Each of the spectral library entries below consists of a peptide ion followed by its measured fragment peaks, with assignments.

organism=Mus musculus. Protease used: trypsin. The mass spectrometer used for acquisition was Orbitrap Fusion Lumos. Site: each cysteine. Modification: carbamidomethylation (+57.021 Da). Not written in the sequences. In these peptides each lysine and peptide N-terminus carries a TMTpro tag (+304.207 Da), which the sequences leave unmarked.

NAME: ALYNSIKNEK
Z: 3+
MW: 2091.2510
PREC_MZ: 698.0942
MZ|abundance|Annotation
110.072|0.194|
173.151|0.203|
175.120|0.152|
230.171|1.000|
233.181|0.162|
288.205|0.135|
305.216|0.583|cleaved tag
348.259|0.264|a1
376.253|0.961|b1
388.290|0.265|
451.321|0.524|y1
489.335|0.575|b2
580.366|0.240|y2
652.403|0.349|b3
694.410|0.550|y3
699.933|0.126|b7(2+)
738.451|0.114|a4
766.445|0.495|b4
802.484|0.147|
825.490|0.130|
853.479|0.404|b5
904.462|0.320|
948.553|0.178|b6-H2O
966.571|0.288|b6
968.580|0.398|
969.080|0.641|
970.595|0.186|
971.594|0.292|
1019.494|0.164|
1085.673|0.119|
1126.715|0.116|y4
1238.640|0.281|
1239.622|0.483|
1243.744|0.202|
1244.769|0.159|
1486.847|0.118|
1770.011|0.144|
1780.023|0.282|
1782.028|0.441|
1784.042|0.273|
Probability: 0.99

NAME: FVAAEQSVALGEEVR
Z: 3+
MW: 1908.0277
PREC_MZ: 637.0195
MZ|abundance|Annotation
101.071|0.244|Imm-Q
102.055|0.367|Imm-E
110.072|0.164|
120.081|0.180|Imm-F
136.076|0.178|
175.120|0.337|y1
198.088|0.165|
201.088|0.144|AE internal
230.172|0.215|
240.100|0.108|
274.189|0.247|y2
280.168|0.095|
305.215|0.178|cleaved tag
311.699|0.111|
316.117|0.111|GEE internal
403.233|0.114|y3
418.300|0.078|
424.291|0.089|a1
449.271|0.139|
451.324|0.426|
452.280|0.338|b1
510.283|0.083|
546.358|0.081|
548.337|0.412|
550.388|0.137|
551.354|0.596|b2
582.321|0.164|
589.295|0.562|y5
622.391|1.000|b3
649.386|0.094|
678.383|0.113|
693.427|0.848|b4
695.411|0.152|
702.377|0.398|y6
773.417|0.672|y7
822.473|0.522|b5
872.485|0.169|y8
959.515|0.237|y9
1019.557|0.093|b7-H2O
1070.555|0.087|y10-NH3
Probability: 0.99

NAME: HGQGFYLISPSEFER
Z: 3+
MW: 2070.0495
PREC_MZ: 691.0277
MZ|abundance|Annotation
102.056|0.101|Imm-E
110.072|0.428|Imm-H
120.081|0.376|Imm-F
136.076|0.434|Imm-Y
175.120|0.254|y1
207.644|0.114|
221.641|0.119|b1(2+)
230.171|0.088|
258.665|0.169|
300.185|0.184|
305.216|0.129|cleaved tag
314.180|0.389|b3(2+)
342.693|1.000|b4(2+)
393.718|0.117|
402.229|0.807|
414.282|0.094|a1
416.228|0.442|b5(2+)
442.278|0.174|b1
451.322|0.297|
483.761|0.132|
497.764|0.096|b6(2+)
499.299|0.123|b2
564.407|0.096|
649.343|0.086|
653.847|0.088|
667.312|0.119|y5
684.376|0.194|b4
747.342|0.088|y6-NH3
764.360|0.268|y6
792.091|0.125|
804.478|0.120|
831.442|0.200|b5
851.393|0.503|y7
892.439|0.116|
894.447|0.110|
964.472|0.278|y8
966.492|0.091|
994.508|0.086|b6
1077.561|0.113|y9
1240.625|0.089|y10
Probability: 0.99

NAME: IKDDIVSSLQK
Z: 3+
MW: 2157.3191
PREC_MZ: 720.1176
MZ|abundance|Annotation
110.072|0.148|
173.150|0.127|
175.119|0.156|
230.171|0.646|
305.216|0.425|cleaved tag
388.290|0.154|
390.306|0.191|a1
407.239|0.103|
418.301|0.431|b1
451.322|0.644|y1
483.319|0.187|b3(2+)
520.352|0.137|
540.833|1.000|b4(2+)
562.358|0.163|y2-NH3
579.382|0.342|y2
597.376|0.281|b5(2+)
619.420|0.109|
621.402|0.154|
646.913|0.134|b6(2+)
647.412|0.184|b6(2+) 13C
692.472|0.265|y3
725.439|0.151|
779.502|0.186|y4
810.514|0.115|
811.508|0.124|
866.531|0.338|y5
924.536|0.177|
925.540|0.313|
965.601|0.231|y6
1002.122|0.210|
1002.620|0.320|
1038.617|0.119|
1039.622|0.159|
1080.660|0.181|b4
1137.683|0.131|
1138.698|0.140|
1278.695|0.178|
1282.719|0.126|
1283.716|0.368|
1284.720|0.471|
Probability: 0.99